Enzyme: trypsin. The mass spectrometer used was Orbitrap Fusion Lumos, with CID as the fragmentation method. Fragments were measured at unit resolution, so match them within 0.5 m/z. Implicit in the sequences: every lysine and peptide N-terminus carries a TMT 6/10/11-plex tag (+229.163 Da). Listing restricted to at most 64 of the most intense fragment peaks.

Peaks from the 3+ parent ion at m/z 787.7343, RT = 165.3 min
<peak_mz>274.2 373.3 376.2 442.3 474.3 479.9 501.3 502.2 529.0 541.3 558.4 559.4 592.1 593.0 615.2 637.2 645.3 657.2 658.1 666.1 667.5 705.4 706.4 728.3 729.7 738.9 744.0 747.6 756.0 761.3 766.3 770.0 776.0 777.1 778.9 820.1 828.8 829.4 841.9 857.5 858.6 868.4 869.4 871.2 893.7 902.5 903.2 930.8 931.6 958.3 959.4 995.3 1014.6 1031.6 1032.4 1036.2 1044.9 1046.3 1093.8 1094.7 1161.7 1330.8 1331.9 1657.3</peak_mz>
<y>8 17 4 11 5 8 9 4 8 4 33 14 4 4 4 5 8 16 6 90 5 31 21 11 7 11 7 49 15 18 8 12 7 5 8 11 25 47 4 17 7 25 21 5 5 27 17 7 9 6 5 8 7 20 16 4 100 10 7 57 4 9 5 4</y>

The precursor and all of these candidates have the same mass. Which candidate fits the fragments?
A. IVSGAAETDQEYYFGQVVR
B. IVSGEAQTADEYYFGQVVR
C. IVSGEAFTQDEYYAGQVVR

A = IVSGAAETDQEYYFGQVVR.

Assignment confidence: secure
Annotation:
- 274.2: y(2)
- 373.3: y(3)
- 501.3: y(4)
- 558.4: y(5)
- 705.4: y(6)
- 868.4: y(7)
- 1031.6: y(8)
- 442.3: b(2)
- 728.3: b(6)
- 857.5: b(7)
- 958.3: b(8)
- 479.9: b(8)^2
- 1330.8: b(11)
- 666.1: b(11)^2
- 747.6: b(12)^2
- 828.8: b(13)^2
- 902.5: b(14)^2
- 995.3: b(16)^2
- 1044.9: b(17)^2
- 541.3: y(5)-NH3
- 1014.6: y(8)-NH3
- 744.0: y(12)-H2O^2
- 820.1: b(13)-H2O^2
- 657.2: b(5) or b(11)-H2O^2
- 559.4: y(5) iso1
- 858.6: b(7) iso1
- 959.4: b(8) iso1
- 1032.4: y(8) iso1
- 1331.9: b(11) iso1